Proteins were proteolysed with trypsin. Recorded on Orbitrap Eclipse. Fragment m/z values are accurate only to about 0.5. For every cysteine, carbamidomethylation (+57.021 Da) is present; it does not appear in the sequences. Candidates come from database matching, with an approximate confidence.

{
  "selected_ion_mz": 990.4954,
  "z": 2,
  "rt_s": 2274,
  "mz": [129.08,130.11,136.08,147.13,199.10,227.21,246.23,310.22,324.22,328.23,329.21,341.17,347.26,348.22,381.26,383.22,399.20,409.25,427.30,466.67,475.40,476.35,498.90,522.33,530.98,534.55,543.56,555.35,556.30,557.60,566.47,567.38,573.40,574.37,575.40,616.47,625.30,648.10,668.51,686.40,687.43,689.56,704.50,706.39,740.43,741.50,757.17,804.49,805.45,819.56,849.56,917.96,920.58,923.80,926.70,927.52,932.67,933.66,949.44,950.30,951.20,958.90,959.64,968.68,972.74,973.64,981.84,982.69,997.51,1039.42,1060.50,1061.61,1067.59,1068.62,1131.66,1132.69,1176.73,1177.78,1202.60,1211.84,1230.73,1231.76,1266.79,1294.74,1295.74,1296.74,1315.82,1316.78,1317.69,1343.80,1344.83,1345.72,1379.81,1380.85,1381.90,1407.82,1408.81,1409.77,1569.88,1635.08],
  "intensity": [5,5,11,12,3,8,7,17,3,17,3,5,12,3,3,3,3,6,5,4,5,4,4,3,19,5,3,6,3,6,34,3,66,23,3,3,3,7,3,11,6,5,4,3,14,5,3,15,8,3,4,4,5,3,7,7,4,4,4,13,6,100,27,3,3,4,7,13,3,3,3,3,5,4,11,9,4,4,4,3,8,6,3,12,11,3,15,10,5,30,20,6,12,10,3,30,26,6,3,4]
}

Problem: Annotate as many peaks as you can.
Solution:
147.13  y1 +K
246.23  y2 +V
347.26  y3 +T
573.40  y5 +PE
686.40  y6 +L
849.56  y7 +Y
920.58  y8 +A
1176.73  y10 +QQ
689.56  b6
804.49  b7 +D
932.67  b8 +Q
1060.50  b9 +Q
530.98  b9++
1131.66  b10 +A
566.47  b10++
1294.74  b11 +Y
1407.82  b12 +L
130.11  y1-NH3
555.35  y5-H2O
668.51  y6-H2O
399.20  b3-H2O
1379.81  a12
136.08  immonium Y
574.37  y5 13C
687.43  y6 13C
805.45  b7 13C
1132.69  b10 13C
1177.78  y10 13C
1295.74  b11 13C
1408.81  b12 13C

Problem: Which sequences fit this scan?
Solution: RLM[+15.9949]NSADQQAYLPETVK 99%

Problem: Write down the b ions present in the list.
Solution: b6, b7, b8, b9, b10, b11 and b12.

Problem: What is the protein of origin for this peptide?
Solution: Uncharacterized protein (TGME49_266630, A0A125YLZ6), residues 492 to 508.

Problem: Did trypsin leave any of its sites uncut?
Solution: The peptide has 1, after R1.